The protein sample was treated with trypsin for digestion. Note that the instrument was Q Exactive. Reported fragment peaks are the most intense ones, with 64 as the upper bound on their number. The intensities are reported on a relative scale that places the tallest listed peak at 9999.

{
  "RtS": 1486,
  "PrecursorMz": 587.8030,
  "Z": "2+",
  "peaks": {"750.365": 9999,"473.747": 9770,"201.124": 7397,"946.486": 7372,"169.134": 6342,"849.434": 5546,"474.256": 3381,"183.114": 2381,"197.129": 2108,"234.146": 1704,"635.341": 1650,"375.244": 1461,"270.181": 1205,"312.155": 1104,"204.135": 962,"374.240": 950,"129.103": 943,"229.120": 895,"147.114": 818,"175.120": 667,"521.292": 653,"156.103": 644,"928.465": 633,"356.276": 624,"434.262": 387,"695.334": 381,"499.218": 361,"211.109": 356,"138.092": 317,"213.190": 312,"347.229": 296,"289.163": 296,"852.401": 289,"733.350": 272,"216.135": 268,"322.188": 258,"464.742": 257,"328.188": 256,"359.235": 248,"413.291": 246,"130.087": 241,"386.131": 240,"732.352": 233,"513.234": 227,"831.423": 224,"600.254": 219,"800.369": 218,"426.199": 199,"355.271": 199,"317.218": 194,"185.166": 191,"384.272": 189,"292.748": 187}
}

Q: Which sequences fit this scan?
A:
- EVPVDNSSLSK (0.99)

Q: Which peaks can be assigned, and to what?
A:
129.103 → y1-H2O
130.087 → y1-NH3
147.114 → y1
169.134 → internal VP-CO
197.129 → internal VP
201.124 → a2
211.109 → b2-H2O
216.135 → y2-H2O
229.120 → b2
234.146 → y2
312.155 → internal PVD
347.229 → y3
426.199 → internal PVDN
434.262 → y4
464.742 → y9-H2O++
473.747 → y9++
513.234 → internal PVDNS
521.292 → y5
635.341 → y6
732.352 → y7-H2O
750.365 → y7
831.423 → y8-H2O
849.434 → y8
946.486 → y9

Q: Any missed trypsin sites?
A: No missed cleavages.